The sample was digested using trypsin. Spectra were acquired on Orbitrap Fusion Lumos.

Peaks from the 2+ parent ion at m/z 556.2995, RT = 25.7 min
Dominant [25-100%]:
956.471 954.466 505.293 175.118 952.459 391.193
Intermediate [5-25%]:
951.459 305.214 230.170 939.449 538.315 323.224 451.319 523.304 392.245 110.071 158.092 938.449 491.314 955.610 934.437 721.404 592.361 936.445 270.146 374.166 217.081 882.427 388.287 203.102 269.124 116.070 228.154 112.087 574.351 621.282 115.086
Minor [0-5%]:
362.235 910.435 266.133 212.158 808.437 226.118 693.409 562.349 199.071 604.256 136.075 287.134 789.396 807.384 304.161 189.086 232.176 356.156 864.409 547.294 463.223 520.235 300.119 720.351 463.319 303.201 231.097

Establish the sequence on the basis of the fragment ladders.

The precursor m/z of 556.2995 at charge 2+ translates to a neutral mass of 1110.584 Da.

The y series is read from the C-terminus and starts from water plus a proton (19.018):
y1 175.118: +156.100 = R
y2 304.161: +129.043 = E
y3 391.193: +87.032 = S
y4 520.235: +129.042 = E
y5 621.282: +101.047 = T
y6 720.351: +99.069 = V
From the last y ion up to MH+: 391.24 = S with the terminal +304.21

Stepping through the b ions from the N-terminus, beginning from a proton (1.007):
b1 392.245: +391.238 = S with the terminal +304.21
b2 491.314: +99.069 = V
b3 592.361: +101.047 = T
b4 721.404: +129.043 = E
b5 808.437: +87.033 = S
Final b -> MH+ less water: 285.14 = tentatively E + R, or V + W, order unknown

For the matched peptide, (tmtpro)-SVTESER, the calculated mass is 1110.584 Da.

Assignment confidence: confident
Interpreted peaks: imm(R-NH3) at 112.09 | y1-NH3 at 158.09 | y1 at 175.12 | y2-NH3 at 287.13 | y2 at 304.16 | cleaved tag at 305.21 | y3-NH3 at 374.17 | y3 at 391.19 | b1 at 392.25 | a2 at 463.32 | b2 at 491.31 | y4 at 520.24 | parent-H2O²⁺ at 547.29 | b3-H2O at 574.35 | b3 at 592.36 | y5-NH3 at 604.26 | y5 at 621.28 | a4 at 693.41 | y6 at 720.35 | b4 at 721.40 | b5 at 808.44